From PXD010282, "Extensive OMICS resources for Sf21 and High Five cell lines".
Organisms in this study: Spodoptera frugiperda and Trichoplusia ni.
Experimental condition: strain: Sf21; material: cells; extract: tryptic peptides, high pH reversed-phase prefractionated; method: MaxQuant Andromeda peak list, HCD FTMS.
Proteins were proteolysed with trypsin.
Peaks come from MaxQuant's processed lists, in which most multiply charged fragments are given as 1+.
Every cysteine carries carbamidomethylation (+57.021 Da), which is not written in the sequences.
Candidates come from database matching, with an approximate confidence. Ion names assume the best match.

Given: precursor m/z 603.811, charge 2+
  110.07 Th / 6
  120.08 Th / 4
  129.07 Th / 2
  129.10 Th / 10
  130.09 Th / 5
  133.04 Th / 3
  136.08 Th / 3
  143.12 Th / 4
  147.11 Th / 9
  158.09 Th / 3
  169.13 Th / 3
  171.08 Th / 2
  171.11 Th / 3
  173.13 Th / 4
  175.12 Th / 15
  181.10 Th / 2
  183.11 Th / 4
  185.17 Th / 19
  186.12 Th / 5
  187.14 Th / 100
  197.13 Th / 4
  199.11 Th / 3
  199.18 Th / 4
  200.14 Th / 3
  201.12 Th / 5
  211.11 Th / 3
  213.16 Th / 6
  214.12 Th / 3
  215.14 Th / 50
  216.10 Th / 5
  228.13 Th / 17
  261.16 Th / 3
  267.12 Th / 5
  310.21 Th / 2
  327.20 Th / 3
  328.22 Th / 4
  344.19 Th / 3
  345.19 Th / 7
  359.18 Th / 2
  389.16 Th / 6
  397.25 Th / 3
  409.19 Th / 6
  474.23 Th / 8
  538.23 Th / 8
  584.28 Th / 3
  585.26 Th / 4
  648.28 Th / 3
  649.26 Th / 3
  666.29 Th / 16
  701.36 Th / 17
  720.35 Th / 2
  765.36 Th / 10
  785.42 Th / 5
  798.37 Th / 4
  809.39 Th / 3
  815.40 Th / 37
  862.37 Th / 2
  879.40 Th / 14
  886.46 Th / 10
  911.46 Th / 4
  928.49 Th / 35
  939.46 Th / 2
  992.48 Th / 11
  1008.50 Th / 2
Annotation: y1 +R at 175.12, y3 +SM(ox) at 409.19, y4 +E at 538.23, y5 +Q at 666.29, y6 +V at 765.36, y7 +N at 879.40, y8 +L at 992.48, b2 +TL at 215.14, b3 +L at 328.22, y1-NH3 at 158.09, y3-CH4SO at 345.19, y4-CH4SO at 474.23, y5-H2O at 648.28, y5-NH3 at 649.26, y6-CH4SO at 701.36, y7-CH4SO at 815.40, y7-NH3 at 862.37, y8-CH4SO at 928.49, b2-H2O at 197.13, b3-H2O at 310.21, a2 at 187.14, int. NV-CO at 186.12, int. LN-CO at 200.14, int. NV at 214.12, int. LN at 228.13, int. LNV at 327.20
Rank 1: TLLNVQESM(ox)R - 0.99
Modified residues: oxidation on M9; Formula: C49H87N15O18S; Share of listed intensity explained: 70%; Bonds covered: 7 of 9; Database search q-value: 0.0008